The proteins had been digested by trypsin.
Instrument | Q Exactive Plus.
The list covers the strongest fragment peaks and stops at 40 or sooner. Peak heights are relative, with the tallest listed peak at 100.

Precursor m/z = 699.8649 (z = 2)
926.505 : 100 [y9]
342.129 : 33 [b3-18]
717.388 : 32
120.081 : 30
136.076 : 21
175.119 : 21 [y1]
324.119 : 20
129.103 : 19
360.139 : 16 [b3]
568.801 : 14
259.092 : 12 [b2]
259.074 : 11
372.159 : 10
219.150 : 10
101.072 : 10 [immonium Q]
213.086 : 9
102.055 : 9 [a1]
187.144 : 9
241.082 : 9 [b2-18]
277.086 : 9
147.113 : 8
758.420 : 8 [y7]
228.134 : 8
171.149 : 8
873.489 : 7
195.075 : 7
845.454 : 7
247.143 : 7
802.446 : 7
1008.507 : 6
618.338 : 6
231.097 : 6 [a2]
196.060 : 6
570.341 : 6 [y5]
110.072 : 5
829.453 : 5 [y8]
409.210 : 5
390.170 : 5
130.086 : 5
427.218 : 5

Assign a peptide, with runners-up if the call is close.
EETIPATSPQAVR - secure